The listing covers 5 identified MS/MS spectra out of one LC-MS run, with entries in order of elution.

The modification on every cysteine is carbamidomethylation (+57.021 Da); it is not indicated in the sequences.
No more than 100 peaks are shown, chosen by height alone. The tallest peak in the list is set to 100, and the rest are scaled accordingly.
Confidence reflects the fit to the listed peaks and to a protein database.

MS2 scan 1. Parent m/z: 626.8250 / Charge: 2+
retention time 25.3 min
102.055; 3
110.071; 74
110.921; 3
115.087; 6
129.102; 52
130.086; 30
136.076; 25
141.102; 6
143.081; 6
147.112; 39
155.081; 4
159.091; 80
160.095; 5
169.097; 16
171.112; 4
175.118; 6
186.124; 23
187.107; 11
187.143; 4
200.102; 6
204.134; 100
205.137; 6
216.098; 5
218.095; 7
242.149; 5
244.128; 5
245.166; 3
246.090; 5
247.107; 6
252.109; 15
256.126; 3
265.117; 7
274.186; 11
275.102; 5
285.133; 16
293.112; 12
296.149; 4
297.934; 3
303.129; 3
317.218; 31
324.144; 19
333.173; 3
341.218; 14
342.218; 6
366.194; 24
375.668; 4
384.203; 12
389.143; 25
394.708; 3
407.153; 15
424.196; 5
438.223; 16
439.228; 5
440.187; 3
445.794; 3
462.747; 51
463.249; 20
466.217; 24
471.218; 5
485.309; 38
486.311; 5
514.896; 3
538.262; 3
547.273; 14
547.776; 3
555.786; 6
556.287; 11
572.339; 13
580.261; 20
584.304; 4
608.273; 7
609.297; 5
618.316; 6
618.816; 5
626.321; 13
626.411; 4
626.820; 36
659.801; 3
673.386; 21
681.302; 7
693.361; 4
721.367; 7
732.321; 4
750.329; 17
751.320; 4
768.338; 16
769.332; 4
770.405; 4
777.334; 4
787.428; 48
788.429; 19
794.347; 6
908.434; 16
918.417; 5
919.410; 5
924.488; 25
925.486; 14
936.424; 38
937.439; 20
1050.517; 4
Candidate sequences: {"AAWHNTSPAIGK": "99%"}
Chemical formula: C56H85N17O16 | Calculated mass: 1251.6360 Da | Mass error: -0.5 ppm | Bond coverage: 9 of 11 | Observed mass: 1251.635 Da | Cleavage: one end was not made by the enzyme
Peak labels:
  147.112 y1
  204.134 y2
  317.218 y3
  485.309 y5
  572.339 y6
  673.386 y7
  787.428 y8
  924.488 y9
  462.747 y9^2
  555.786 y10^2
  143.081 b2
  466.217 b4
  580.261 b5
  681.302 b6
  768.338 b7
  936.424 b9
  129.102 y1-H2O
  130.086 y1-NH3
  186.124 y2-H2O
  187.107 y2-NH3
  770.405 y8-NH3
  547.273 y10-NH3^2
  750.329 b7-H2O
  751.320 b7-NH3
  375.668 b7-H2O^2
  424.196 b8-H2O^2
  918.417 b9-H2O
  919.410 b9-NH3
  115.087 a2
  438.223 a4
  908.434 a9
  618.316 precursor-NH3^2
  626.820 precursor^2
  141.102 internal-PA-CO
  169.097 internal-PA
  171.112 internal-IG
  216.098 internal-NT
  242.149 internal-AIG
  252.109 internal-HN
  296.149 internal-WH-CO
  303.129 internal-NTS
  324.144 internal-WH
  440.187 internal-HNTS
  110.071 imm(H)
  159.091 imm(W)
  160.095 imm(W) isotope
  205.137 y2 isotope
  439.228 a4 isotope
  463.249 y9^2 isotope
  486.311 y5 isotope
  547.776 y10-NH3^2 isotope
  618.816 precursor-NH3^2 isotope
  788.429 y8 isotope
  925.486 y9 isotope

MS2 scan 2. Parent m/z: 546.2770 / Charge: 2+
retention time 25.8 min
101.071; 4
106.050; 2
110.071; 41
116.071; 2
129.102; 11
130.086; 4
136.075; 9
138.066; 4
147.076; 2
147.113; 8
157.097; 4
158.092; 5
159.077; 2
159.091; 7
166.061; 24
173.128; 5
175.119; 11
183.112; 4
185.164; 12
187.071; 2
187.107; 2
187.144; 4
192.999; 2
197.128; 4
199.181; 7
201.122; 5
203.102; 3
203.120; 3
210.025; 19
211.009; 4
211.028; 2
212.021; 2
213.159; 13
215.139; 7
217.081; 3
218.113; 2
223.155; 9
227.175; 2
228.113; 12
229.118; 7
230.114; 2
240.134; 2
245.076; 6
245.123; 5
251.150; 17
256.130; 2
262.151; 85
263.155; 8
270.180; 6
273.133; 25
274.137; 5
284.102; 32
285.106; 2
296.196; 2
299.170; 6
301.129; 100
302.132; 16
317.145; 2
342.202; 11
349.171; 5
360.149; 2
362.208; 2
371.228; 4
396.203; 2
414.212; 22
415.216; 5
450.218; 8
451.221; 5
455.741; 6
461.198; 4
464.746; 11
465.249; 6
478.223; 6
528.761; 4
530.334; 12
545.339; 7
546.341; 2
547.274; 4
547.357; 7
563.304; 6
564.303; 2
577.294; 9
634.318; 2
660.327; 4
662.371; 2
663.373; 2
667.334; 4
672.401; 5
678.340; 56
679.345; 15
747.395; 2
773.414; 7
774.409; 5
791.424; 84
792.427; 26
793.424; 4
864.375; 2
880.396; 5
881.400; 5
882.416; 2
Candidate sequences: {"YHLTVTDSR": "99%"}
Chemical formula: C47H74N14O16 | Calculated mass: 1090.5407 Da | Mass error: -1.2 ppm | Bond coverage: 7 of 8 | Observed mass: 1090.539 Da | Cleavage: one end was not made by the enzyme
Peak labels:
  175.119 y1
  262.151 y2
  478.223 y4
  577.294 y5
  678.340 y6
  791.424 y7
  464.746 y8^2
  301.129 b2
  414.212 b3
  158.092 y1-NH3
  245.123 y2-NH3
  360.149 y3-NH3
  461.198 y4-NH3
  660.327 y6-H2O
  773.414 y7-H2O
  455.741 y8-H2O^2
  396.203 b3-H2O
  450.218 b8-H2O^2
  273.133 a2
  173.128 internal-TV-CO
  183.112 internal-TV-H2O
  187.144 internal-LT-CO
  197.128 internal-LT-H2O
  201.122 internal-TV
  215.139 internal-LT
  217.081 internal-TD
  223.155 internal-HL-CO
  251.150 internal-HL
  110.071 imm(H)
  136.075 imm(Y)
  263.155 y2 isotope
  274.137 a2 isotope
  302.132 b2 isotope
  415.216 b3 isotope
  465.249 y8^2 isotope
  679.345 y6 isotope
  792.427 y7 isotope
  793.424 y7 2nd isotope

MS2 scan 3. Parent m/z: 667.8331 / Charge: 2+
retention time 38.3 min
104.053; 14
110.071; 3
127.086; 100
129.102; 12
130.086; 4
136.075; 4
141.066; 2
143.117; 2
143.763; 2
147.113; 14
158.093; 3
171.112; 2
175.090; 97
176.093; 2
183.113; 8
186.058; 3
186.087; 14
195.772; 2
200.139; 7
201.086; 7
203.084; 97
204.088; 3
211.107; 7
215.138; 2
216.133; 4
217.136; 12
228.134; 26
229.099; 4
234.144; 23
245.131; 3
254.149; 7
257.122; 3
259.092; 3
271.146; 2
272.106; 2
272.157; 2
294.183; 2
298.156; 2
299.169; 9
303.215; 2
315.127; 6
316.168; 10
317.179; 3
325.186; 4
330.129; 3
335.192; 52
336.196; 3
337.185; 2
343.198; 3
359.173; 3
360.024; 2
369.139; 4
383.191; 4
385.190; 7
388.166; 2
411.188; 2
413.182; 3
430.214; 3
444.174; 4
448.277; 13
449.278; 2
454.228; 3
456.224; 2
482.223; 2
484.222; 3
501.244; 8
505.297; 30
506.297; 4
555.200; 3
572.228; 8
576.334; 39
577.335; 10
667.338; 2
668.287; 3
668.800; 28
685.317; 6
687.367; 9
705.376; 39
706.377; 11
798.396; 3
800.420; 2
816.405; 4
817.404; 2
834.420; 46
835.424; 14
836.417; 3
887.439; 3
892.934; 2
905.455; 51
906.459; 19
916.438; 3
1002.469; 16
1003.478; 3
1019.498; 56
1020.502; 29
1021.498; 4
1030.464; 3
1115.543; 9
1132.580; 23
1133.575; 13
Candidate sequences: {"AMLNAEEAGITSK": "99%"}
Chemical formula: C55H95N15O21S | Calculated mass: 1333.6548 Da | Mass error: -2.3 ppm | Bond coverage: 11 of 12 | Observed mass: 1333.652 Da | Cleavage: one end was not made by the enzyme
Peak labels:
  147.113 y1
  234.144 y2
  335.192 y3
  448.277 y4
  505.297 y5
  576.334 y6
  705.376 y7
  834.420 y8
  905.455 y9
  1019.498 y10
  1132.580 y11
  203.084 b2
  316.168 b3
  430.214 b4
  501.244 b5
  129.102 y1-H2O
  130.086 y1-NH3
  216.133 y2-H2O
  317.179 y3-H2O
  687.367 y7-H2O
  816.405 y8-H2O
  887.439 y9-H2O
  1002.469 y10-NH3
  298.156 b3-H2O
  413.182 b4-NH3
  484.222 b5-NH3
  175.090 a2
  143.117 internal-GI-CO
  158.093 internal-NA-CO
  171.112 internal-GI
  186.087 internal-NA
  200.139 internal-LN-CO
  201.086 internal-AE
  215.138 internal-IT
  217.136 internal-ML-CO
  228.134 internal-LN
  245.131 internal-ML
  259.092 internal-EE
  299.169 internal-LNA
  315.127 internal-NAE
  330.129 internal-AEE
  343.198 internal-AGIT
  359.173 internal-MLN
  444.174 internal-NAEE
  104.053 imm(M)
  176.093 a2 isotope
  204.088 b2 isotope
  336.196 y3 isotope
  449.278 y4 isotope
  506.297 y5 isotope
  577.335 y6 isotope
  706.377 y7 isotope
  817.404 y8-H2O isotope
  835.424 y8 isotope
  906.459 y9 isotope
  1003.478 y10-NH3 isotope
  1020.502 y10 isotope
  1021.498 y10 2nd isotope
  1133.575 y11 isotope

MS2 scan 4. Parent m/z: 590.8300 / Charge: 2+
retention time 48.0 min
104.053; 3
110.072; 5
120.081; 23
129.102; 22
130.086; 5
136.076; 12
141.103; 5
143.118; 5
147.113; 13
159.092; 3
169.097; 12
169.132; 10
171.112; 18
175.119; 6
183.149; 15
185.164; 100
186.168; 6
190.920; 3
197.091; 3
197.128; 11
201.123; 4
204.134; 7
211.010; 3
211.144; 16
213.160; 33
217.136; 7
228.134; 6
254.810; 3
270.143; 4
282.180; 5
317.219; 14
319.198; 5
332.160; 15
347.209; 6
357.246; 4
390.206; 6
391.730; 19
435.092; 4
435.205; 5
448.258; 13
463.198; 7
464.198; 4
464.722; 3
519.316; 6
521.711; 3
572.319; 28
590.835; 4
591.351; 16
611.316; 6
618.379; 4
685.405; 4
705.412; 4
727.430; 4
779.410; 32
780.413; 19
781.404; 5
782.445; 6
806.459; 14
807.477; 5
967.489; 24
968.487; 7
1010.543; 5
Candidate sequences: {"LVSTPAYMLGK via the M+1 peak": "90%"}
Chemical formula: C54H90N12O15S | Calculated mass: 1178.6369 Da | Bond coverage: 7 of 10 | Observed mass: 1179.645 Da (M+1 peak)
Peak labels:
  147.113 y1
  204.134 y2
  317.219 y3
  448.258 y4
  611.316 y5
  779.410 y7
  390.206 y7^2
  967.489 y9
  213.160 b2
  129.102 y1-H2O
  130.086 y1-NH3
  282.180 b3-H2O
  185.164 a2
  141.103 internal-PA-CO
  143.118 internal-LG-CO
  169.097 internal-PA
  171.112 internal-LG
  270.143 internal-TPA
  332.160 internal-PAY
  463.198 internal-PAYM
  104.053 imm(M)
  136.076 imm(Y)
  186.168 a2 isotope
  464.198 internal-PAYM isotope
  780.413 y7 isotope
  968.487 y9 isotope

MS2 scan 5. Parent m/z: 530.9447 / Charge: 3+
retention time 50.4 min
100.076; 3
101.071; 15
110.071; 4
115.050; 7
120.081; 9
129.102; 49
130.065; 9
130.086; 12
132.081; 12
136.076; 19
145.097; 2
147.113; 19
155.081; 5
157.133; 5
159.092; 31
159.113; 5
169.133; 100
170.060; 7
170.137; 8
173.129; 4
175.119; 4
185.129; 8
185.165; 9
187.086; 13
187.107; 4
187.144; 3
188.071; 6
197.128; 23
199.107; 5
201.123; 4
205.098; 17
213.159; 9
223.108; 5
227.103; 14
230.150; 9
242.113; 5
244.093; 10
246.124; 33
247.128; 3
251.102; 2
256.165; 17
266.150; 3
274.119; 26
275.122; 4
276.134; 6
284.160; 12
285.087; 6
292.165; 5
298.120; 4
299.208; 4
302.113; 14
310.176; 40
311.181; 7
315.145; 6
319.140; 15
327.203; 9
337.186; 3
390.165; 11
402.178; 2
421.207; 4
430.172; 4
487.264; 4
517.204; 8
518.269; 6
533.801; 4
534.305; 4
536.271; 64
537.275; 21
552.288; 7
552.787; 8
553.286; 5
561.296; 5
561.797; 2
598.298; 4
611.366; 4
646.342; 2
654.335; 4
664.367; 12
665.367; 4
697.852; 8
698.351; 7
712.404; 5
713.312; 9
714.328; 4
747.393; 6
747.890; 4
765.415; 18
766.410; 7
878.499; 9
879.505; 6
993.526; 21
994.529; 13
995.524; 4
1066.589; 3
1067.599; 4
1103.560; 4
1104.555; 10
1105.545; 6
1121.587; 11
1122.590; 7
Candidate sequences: {"PVSWQDLTKPEYK": "99%"}
Chemical formula: C74H111N17O22 | Calculated mass: 1589.8090 Da | Mass error: +2.1 ppm | Bond coverage: 11 of 12 | Observed mass: 1589.812 Da
Peak labels:
  147.113 y1
  310.176 y2
  536.271 y4
  664.367 y5
  765.415 y6
  878.499 y7
  993.526 y8
  1121.587 y9
  561.296 y9^2
  654.335 y10^2
  697.852 y11^2
  747.393 y12^2
  197.128 b2
  284.160 b3
  598.298 b5
  129.102 y1-H2O
  130.086 y1-NH3
  292.165 y2-H2O
  421.207 y3-H2O
  1104.555 y9-NH3
  552.288 y9-H2O^2
  552.787 y9-NH3^2
  266.150 b3-H2O
  169.133 a2
  256.165 a3
  159.113 internal-VS-CO
  187.107 internal-VS
  199.107 internal-PE-CO
  227.103 internal-PE
  230.150 internal-TK
  244.093 internal-QD
  246.124 internal-SW-CO
  274.119 internal-SW
  315.145 internal-WQ
  327.203 internal-TKP
  390.165 internal-PEY
  402.178 internal-SWQ
  430.172 internal-WQD
  517.204 internal-SWQD
  101.071 imm(Q)
  136.076 imm(Y)
  159.092 imm(W)
  170.137 a2 isotope
  247.128 internal-SW-CO isotope
  275.122 internal-SW isotope
  311.181 y2 isotope
  537.275 y4 isotope
  553.286 y9-NH3^2 isotope
  561.797 y9^2 isotope
  665.367 y5 isotope
  698.351 y11^2 isotope
  747.890 y12^2 isotope
  879.505 y7 isotope
  994.529 y8 isotope
  995.524 y8 2nd isotope
  1122.590 y9 isotope

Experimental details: Cleaved with trypsin. Instrument used: Q Exactive.